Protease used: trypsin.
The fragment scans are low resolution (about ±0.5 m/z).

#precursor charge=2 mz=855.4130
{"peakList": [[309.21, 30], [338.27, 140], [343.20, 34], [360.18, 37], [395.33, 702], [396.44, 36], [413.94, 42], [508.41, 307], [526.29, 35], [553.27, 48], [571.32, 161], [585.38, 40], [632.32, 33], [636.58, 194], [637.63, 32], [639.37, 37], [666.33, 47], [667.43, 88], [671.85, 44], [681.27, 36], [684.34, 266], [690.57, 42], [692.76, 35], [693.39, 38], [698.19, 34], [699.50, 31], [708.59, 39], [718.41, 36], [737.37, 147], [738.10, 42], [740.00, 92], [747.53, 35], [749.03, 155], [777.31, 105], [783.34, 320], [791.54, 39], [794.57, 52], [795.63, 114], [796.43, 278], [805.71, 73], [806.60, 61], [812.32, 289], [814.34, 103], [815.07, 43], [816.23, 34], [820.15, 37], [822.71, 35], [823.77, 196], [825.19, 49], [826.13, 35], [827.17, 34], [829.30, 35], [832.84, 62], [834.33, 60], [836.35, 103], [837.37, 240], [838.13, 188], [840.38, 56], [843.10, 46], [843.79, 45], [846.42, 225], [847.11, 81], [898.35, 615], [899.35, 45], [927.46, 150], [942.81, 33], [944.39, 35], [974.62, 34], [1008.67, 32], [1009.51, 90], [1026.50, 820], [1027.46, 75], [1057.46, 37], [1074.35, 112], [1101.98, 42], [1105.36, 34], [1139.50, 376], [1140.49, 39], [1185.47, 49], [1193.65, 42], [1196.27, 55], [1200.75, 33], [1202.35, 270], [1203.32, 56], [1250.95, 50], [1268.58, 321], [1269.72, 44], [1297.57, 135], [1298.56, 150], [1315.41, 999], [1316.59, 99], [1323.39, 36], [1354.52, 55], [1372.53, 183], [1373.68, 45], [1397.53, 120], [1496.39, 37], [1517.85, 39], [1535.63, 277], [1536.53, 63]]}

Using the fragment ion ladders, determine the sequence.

The neutral mass of the precursor (m/z 855.4130, 2+) is 1708.811 Da.

From a start of water plus a proton (19.018), the y ions read from the C-terminal end:
y2 338.27: +319.25 = a gap, perhaps R + Y
y3 395.33: +57.06 = G
y4 508.41: +113.08 = L/I
y5 636.58: +128.17 = K/Q
y6 783.34: +146.76 = possibly F, or M(+15.99)
y7 898.35: +115.01 = D
y8 1026.50: +128.15 = K/Q
y9 1139.50: +113.00 = L/I
y10 1268.58: +129.08 = E
y11 1397.53: +128.95 = E
Gap between the last y ion and the whole peptide (MH+): 312.29 = possibly R + R

b ions: N-terminus first, starting mass one proton (1.007):
b 571.32: +570.31 = residues not identified by this step
b 684.34: +113.02 = L/I
b 812.32: +127.98 = K/Q
b 927.46: +115.14 = D
b 1074.35: +146.89 = possibly F, or M(+15.99)
b 1202.35: +128.00 = K/Q
b 1315.41: +113.06 = L/I
b 1372.53: +57.12 = G
b 1535.63: +163.10 = Y
Final b -> MH+ less water: 156.18 = R

Together the steps give [312.29]EEL(K/Q)D[146.89](K/Q)LGYR, with each open stretch written as its mass. I and L are not distinguished.

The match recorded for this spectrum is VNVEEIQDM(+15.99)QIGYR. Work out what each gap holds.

312.29: VNV, 312.180 by calculation
146.89: M(+15.99), 147.035 by calculation
The whole peptide comes to 1708.809 Da, against 1708.811 measured.

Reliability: very high, 99%
What each peak is: 338.27: y2, 395.33: y3, 396.44: y3 M+1, 508.41: y4, 553.27: b5-18, 571.32: b5, 636.58: y5, 637.63: y5 M+1, 666.33: b6-18, 667.43: b6-17, 684.34: b6, 740.00: y12-18^2, 749.03: y12^2, 783.34: y6, 812.32: b7, 846.42: precursor-18^2, 898.35: y7, 899.35: y7 M+1, 927.46: b8, 1009.51: y8-17, 1026.50: y8, 1027.46: y8 M+1, 1057.46: b9-17, 1074.35: b9, 1139.50: y9, 1140.49: y9 M+1, 1185.47: b10-17, 1202.35: b10, 1203.32: b10 M+1, 1268.58: y10, 1269.72: y10 M+1, 1297.57: b11-18, 1298.56: b11-17, 1315.41: b11, 1316.59: b11 M+1, 1354.52: b12-18, 1372.53: b12, 1373.68: b12 M+1, 1397.53: y11, 1535.63: b13, 1536.53: b13 M+1